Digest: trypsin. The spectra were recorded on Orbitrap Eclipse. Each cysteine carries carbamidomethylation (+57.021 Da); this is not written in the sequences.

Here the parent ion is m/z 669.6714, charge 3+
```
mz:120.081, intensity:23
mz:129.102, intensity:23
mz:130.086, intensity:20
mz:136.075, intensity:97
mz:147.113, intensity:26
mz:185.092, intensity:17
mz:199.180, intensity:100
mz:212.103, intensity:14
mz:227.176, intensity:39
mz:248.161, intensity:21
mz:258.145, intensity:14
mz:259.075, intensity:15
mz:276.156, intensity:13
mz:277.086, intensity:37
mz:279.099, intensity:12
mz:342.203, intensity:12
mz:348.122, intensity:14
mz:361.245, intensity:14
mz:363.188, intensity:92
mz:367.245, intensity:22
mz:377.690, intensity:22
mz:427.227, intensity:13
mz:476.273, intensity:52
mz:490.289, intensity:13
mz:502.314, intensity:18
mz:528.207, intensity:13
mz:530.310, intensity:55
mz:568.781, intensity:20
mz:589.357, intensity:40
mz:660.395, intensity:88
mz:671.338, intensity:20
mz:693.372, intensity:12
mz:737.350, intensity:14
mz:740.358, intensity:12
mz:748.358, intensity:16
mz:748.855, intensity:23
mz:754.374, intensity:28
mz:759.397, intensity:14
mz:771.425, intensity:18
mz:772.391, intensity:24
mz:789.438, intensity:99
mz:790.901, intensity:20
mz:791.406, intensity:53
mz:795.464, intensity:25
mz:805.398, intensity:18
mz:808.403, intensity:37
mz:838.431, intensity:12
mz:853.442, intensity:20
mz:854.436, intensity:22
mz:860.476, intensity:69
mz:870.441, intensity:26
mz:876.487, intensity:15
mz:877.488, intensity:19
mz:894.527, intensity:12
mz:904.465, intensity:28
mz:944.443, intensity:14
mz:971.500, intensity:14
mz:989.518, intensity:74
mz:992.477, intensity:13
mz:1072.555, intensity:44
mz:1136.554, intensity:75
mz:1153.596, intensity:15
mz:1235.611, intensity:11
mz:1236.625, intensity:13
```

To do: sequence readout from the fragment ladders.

In neutral form, the 3+ precursor at m/z 669.6714 has a mass of 2005.992 Da.

From a start of water plus a proton (19.018), the y ions read from the C-terminal end:
y1 147.113: +128.095 = K
y2 276.156: +129.043 = E
y3 363.188: +87.032 = S
y4 476.273: +113.085 = L/I
y5 589.357: +113.084 = L/I
y6 660.395: +71.038 = A
y7 789.438: +129.043 = E
y8 860.476: +71.038 = A
y9 989.518: +129.042 = E
y10 1136.554: +147.036 = M(+15.99)
y11 1235.611: +99.057 = V
From the last y ion to the intact peptide (MH+): 771.39 = a gap of unknown composition

b ions read from the N-terminal end; the starting point is a proton (1.007):
b2 227.176: +226.169 = maybe L/I + L/I
b3 342.203: +115.027 = D
b? 671.338: +329.135 = a gap of unknown composition
b? 772.391: +101.053 = T

These singly charged ions give only part of the sequence: [226.169 Da]D[329.135 Da]TVM(+15.99)EAEALLSEK. Each L may be isoleucine.

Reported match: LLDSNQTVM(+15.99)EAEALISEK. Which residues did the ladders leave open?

LL accounts for the 226.169 gap (calc. 226.168).
SNQ accounts for the 329.135 gap (calc. 329.134).
Its calculated mass is 2005.988 Da, and the precursor gives 2005.992.

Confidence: 0.99
Fragment matches:
  129.102 y1-H2O
  130.086 y1-NH3
  147.113 y1
  199.180 a2
  227.176 b2
  258.145 y2-H2O
  259.075 internal-M(+15.99)E-H2O
  276.156 y2
  277.086 internal-M(+15.99)E
  342.203 b3
  348.122 internal-M(+15.99)EA
  363.188 y3
  476.273 y4
  568.781 y10^2+
  589.357 y5
  660.395 y6
  671.338 b6
  754.374 b7-H2O
  771.425 y7-H2O
  772.391 b7
  789.438 y7
  853.442 b8-H2O
  860.476 y8
  971.500 y9-H2O
  989.518 y9
  1072.555 y10-CH4SO
  1136.554 y10
  1235.611 y11
Looks chimeric with: RPIYYDEGTRPM(+15.99)LYDEGLEITK, charge 4, m/z 669.58; its peaks: y2 248.161, y3 361.245, b3 367.245, y4 490.289, b4 530.310, b5 693.372, b6 808.403, y8 904.465